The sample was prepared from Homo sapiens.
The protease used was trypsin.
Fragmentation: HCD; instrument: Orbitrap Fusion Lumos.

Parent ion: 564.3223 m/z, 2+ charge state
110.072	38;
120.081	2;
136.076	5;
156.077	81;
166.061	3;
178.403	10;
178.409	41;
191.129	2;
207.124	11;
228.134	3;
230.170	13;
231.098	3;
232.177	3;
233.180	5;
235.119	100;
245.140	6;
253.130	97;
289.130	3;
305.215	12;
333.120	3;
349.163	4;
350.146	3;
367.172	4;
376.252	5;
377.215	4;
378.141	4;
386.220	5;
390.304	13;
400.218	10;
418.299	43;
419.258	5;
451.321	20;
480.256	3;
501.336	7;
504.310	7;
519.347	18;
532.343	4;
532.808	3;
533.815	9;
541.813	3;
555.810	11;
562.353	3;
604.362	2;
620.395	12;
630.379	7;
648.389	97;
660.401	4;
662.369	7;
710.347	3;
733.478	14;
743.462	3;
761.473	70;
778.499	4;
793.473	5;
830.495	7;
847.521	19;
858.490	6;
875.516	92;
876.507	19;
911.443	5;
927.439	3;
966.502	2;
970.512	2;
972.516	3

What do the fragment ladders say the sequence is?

The precursor appears at m/z 564.3223 with charge 2+; its neutral mass is 1126.630 Da.

y series, reading in from the C-terminus, initial value water plus a proton (19.018):
y1 156.077: +137.059 = H
y2 253.130: +97.053 = P
y3 367.172: +114.042 = N
y4 480.256: +113.084 = L/I
y6 710.347: +230.091 = possibly E + T, or M + V (order not shown)
MH+ minus the last y ion: 417.29 = L/I with the terminal +304.21

Reading the b ions from the N-terminus, with a proton (1.007) as the start:
b1 418.299: +417.292 = L/I with the terminal +304.21
b2 519.347: +101.048 = T
b3 648.389: +129.042 = E
b4 761.473: +113.084 = L/I
b5 875.516: +114.043 = N
Delta (MH+ - H2O - last b): 234.11 = possibly A + Y, or F + S, or H + P (order not shown)

The peptide that matches is [+304.2071]-ITELNPH, with a calculated mass of 1126.631 Da. Telling L from I takes more than these masses.

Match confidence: confident
Fragment assignments: imm(H) at 110.072, y1 at 156.077, int. LN at 228.134, int. TE at 231.098, y2-H2O at 235.119, y2 at 253.130, intact tag at 305.215, y3-H2O at 349.163, y3-NH3 at 350.146, y3 at 367.172, a1 at 390.304, b1 at 418.299, y4 at 480.256, b2-H2O at 501.336, b2 at 519.347, parent-NH3++ at 555.810, a3 at 620.395, b3-H2O at 630.379, b3 at 648.389, y6 at 710.347, a4 at 733.478, b4-H2O at 743.462, b4 at 761.473, a5 at 847.521, b5-NH3 at 858.490, b5 at 875.516